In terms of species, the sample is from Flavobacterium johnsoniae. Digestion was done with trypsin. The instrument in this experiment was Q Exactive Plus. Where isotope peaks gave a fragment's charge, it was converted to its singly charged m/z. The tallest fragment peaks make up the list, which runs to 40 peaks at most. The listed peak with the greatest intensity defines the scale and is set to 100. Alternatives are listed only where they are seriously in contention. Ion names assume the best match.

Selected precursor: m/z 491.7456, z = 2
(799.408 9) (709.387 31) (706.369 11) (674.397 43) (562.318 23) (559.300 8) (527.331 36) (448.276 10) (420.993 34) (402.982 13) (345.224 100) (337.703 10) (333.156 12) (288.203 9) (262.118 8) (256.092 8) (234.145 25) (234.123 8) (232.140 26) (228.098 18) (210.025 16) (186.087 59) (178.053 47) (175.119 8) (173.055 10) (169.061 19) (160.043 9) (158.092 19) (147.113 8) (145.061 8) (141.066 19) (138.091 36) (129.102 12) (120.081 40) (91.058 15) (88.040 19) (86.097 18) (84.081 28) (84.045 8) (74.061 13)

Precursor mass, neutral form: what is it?
981.477 Da; that is (m/z − 1.00728) times 2.

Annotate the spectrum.
* 147.113 = y(1) +K
* 234.145 = y(2) +S
* 448.276 = y(4) +TL
* 562.318 = y(5) +N
* 709.387 = y(6) +F
* 173.055 = b(2) +DG
* 129.102 = y(1)-H2O
* 256.092 = b(3)-H2O
* 88.040 = a(1)
* 145.061 = a(2)
* 74.061 = imm. T
* 84.081 = imm. K-NH3
* 86.097 = imm. L/I
* 120.081 = imm. F

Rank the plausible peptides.
DGTFNTLSK
Assignment confidence: very high

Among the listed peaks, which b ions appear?
b2.

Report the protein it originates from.
Small ribosomal subunit protein uS2 (rpsB, A5FJG9), residues 124 to 132.